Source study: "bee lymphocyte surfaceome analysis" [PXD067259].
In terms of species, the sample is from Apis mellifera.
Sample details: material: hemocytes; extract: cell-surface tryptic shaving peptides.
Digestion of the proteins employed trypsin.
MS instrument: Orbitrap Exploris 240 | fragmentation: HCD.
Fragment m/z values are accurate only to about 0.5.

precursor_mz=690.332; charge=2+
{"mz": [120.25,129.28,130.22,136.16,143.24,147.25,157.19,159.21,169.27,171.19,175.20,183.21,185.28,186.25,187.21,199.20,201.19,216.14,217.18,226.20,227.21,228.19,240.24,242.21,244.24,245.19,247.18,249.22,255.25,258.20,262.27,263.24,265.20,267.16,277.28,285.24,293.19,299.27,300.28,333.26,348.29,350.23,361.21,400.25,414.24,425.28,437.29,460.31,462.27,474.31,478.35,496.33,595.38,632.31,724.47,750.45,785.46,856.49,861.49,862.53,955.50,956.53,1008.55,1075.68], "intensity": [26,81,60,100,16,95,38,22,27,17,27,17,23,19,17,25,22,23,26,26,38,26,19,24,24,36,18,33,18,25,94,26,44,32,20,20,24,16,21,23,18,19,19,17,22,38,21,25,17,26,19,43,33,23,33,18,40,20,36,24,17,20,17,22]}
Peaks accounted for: 147.25 -> y1, 262.27 -> y2, 425.28 -> y3, 496.33 -> y4, 595.38 -> y5, 724.47 -> y6, 861.49 -> y7, 1008.55 -> y8, 157.19 -> b2, 258.20 -> b3, 785.46 -> b7, 955.50 -> b9, 244.24 -> y2-H2O, 245.19 -> y2-NH3, 240.24 -> b3-H2O, 856.49 -> a8, 129.28 -> a2 or y1-H2O, 478.35 -> y4-H2O or b9^2, 120.25 -> Imm-F, 136.16 -> Imm-Y, 862.53 -> y7 isotope
Peptide call: VGTNFHEVAYDK (almost certain, 99%)
Mods: none
Chemical formula: C62H90N16O20
Explained intensity: 46%
Cleavages seen: 10 of 11
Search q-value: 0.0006
Protein match: Protein disulfide-isomerase (LOC551435, A0A7M7SQD3)
Location: 371-382
Precursor neutral mass: 1378.649 Da